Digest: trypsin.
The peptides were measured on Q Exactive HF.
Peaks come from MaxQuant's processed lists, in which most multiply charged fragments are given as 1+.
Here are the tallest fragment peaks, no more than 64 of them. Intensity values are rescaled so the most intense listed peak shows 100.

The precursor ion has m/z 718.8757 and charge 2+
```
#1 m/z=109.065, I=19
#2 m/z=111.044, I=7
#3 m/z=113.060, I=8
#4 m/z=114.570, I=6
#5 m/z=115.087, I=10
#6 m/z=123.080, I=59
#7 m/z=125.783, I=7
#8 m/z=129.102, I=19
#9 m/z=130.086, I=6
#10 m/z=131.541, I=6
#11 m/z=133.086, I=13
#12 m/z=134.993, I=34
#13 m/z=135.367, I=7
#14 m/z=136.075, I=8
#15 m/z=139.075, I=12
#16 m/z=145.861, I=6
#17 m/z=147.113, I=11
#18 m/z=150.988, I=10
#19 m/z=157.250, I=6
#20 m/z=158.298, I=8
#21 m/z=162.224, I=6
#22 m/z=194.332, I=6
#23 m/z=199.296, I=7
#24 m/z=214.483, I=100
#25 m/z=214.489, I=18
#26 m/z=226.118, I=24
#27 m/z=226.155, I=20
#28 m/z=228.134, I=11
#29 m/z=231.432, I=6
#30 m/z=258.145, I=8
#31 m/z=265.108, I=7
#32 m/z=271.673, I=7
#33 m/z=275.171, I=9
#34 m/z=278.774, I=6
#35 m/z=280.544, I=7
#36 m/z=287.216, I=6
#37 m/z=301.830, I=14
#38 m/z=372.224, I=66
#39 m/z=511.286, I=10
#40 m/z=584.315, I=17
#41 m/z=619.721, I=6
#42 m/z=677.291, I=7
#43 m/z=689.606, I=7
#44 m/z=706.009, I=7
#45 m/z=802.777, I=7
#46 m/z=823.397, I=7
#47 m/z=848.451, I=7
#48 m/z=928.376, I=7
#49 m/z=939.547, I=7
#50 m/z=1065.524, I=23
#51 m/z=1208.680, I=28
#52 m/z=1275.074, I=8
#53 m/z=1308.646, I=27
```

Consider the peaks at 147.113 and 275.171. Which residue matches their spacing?
The separation is 128.058, consistent with glutamine (Q) at residue mass 128.059.

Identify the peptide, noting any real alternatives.
KPDFTAYIEPQK (99%)

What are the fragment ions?
147.113 y1 +K, 275.171 y2 +Q, 372.224 y3 +P, 848.451 y7, 1308.646 y11, 226.155 b2 +KP, 823.397 b7, 1065.524 b9 +IE, 129.102 y1-18, 130.086 y1-17, 258.145 y2-17, 136.075 Y immonium

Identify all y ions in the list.
y1, y2, y3, y7 and y11.

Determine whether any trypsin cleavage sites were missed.
No, none.

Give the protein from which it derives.
Phosphoribulokinase (prk, P37101), residues 165 to 176.

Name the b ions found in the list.
b2, b7 and b9.